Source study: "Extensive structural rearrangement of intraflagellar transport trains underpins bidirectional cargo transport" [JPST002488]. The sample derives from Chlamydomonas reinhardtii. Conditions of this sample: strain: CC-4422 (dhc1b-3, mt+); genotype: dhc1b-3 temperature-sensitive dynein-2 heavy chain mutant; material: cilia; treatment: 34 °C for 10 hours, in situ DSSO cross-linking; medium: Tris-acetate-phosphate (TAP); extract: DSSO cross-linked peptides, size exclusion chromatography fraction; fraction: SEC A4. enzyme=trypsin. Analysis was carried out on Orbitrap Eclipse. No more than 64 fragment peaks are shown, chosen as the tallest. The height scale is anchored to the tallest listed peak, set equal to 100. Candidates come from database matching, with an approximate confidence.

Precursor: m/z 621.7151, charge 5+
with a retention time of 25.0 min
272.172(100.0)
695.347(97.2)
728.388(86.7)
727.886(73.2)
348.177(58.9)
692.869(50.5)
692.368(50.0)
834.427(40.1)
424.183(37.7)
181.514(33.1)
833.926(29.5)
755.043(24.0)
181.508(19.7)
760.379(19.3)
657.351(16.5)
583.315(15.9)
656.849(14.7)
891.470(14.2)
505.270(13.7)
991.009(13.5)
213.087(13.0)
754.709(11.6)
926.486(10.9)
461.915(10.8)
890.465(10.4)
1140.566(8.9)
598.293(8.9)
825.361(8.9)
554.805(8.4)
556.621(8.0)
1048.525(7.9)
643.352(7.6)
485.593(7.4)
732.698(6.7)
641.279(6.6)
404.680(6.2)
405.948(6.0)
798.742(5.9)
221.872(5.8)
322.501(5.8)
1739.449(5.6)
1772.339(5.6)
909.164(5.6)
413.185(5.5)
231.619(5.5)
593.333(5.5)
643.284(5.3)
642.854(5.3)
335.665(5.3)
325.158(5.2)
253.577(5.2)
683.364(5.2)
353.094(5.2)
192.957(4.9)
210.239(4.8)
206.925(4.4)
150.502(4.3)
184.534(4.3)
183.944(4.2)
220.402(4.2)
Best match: GPDHRPHLVVGFAAPDIAEDTTLPGPGDPR - 90%
Chemical formula: C137H210N40O43
Precursor mass error: -2.7 ppm
Explained intensity: 74%
Bond coverage: 12 of 29
Protein match: Uncharacterized protein (CHLRE_12g511350v5, A0A2K3D2K7)
Location: 410-439
Precursor neutral mass: 3103.539 Da
Residues the ladder does not order: G1-V9, P15-D16, A18-T21, T22-L23, G25-D28, P29-R30
Assignments:
213.09 → internal-PD
272.17 → y2
348.18 → y7(2+)
424.18 → internal-PGPGD
461.92 → b13(3+)
485.59 → b14(3+)
505.27 → b9(2+)
554.81 → b10(2+)
583.32 → b11(2+)
598.29 → y6
641.28 → internal-PDIAED
656.85 → b12(2+)
657.35 → b12(2+)+i
683.36 → b13-H2O(2+)
692.37 → b13(2+)
692.87 → b13(2+)+i
695.35 → y7
727.89 → b14(2+)
728.39 → b14(2+)+i
732.70 → b21(3+)
833.93 → b16(2+)
834.43 → b16(2+)+i
890.47 → b17(2+)
891.47 → y9-H2O
1048.53 → y21(2+)
1140.57 → b22-NH3(2+)